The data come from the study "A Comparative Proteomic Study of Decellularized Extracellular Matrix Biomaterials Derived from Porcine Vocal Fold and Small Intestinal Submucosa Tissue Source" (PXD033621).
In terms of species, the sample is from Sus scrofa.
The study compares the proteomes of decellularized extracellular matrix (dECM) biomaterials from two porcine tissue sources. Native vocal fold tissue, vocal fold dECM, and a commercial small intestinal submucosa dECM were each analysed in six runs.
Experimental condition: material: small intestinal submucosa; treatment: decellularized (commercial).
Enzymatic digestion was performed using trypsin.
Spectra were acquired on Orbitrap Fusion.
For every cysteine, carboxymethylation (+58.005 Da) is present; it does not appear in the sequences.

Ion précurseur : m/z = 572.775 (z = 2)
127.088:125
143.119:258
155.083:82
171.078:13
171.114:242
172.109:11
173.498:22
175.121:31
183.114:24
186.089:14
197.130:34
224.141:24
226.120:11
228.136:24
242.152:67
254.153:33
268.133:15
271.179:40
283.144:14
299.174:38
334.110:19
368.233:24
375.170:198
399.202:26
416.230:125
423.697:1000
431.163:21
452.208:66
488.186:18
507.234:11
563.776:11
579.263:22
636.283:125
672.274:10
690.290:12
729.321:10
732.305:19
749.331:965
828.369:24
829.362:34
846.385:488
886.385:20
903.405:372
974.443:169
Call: unidentified